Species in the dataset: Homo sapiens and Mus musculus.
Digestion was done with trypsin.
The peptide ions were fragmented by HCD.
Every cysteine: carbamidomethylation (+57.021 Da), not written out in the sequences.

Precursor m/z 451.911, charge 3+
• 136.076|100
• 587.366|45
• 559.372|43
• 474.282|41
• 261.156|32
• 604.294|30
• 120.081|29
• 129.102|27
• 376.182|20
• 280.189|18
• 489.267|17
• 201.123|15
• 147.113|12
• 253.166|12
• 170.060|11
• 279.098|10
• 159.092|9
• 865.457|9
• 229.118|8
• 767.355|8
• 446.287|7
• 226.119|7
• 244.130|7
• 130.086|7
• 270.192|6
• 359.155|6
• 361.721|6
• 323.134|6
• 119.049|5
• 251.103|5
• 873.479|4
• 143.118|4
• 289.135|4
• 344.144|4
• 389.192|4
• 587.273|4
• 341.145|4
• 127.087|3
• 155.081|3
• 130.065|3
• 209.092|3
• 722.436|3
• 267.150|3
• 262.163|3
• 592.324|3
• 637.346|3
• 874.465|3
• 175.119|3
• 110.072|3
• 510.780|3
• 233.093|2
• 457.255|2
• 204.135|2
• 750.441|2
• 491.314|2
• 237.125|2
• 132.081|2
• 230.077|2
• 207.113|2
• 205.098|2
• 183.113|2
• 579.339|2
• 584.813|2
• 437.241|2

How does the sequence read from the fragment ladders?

With m/z 451.911 and charge 3+, the precursor has a neutral mass of 1352.711 Da.

Reading from the C-terminal end, the y series starts at water plus a proton (19.018):
y1 147.113: +128.095 = K
y2 261.156: +114.043 = N
y3 376.182: +115.026 = D
y4 489.267: +113.085 = L/I
y5 604.294: +115.027 = D
y6 767.355: +163.061 = Y
Subtracting the last y ion from MH+: 586.36 = an unassigned stretch

b series from the N-terminal end, starting value H+ (1.007):
b2 270.192: +269.185 = a gap that may be L/I + R (this step gives no order)
b4 474.282: +204.090 = a gap that may be F + G (this step gives no order)
b5 587.366: +113.084 = L/I
b7 865.457: +278.091 = a gap that may be D + Y, or F + M, or M + M(+15.99) (this step gives no order)

The steps fix {269.185}{204.090}LYDLDNK, where a mass stands for residues that they leave open. Any L could be I.

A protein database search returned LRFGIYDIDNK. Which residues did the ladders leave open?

269.185 = LR (calculated 269.185)
204.090 = FG (calculated 204.090)
The peptide's calculated mass is 1352.709 Da.

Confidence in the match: very strong, 99%
Peak assignments:
imm Y 136.076
b5 587.366
a5 559.372
b4 474.282
y2 261.156
y5 604.294
imm F 120.081
y1-18 129.102
y3 376.182
y4 489.267
DI-28 internal 201.123
y1 147.113
b2-17 253.166
YD internal 279.098
b7 865.457
DI internal 229.118
y6 767.355
a4 446.287
y2-17 244.130
y1-17 130.086
b2 270.192
y3-17 359.155
YD-28 internal 251.103
DID internal 344.144
y5-17 587.273
b2-17^2 127.087
b4-17 457.255
DN internal 230.077
FG internal 205.098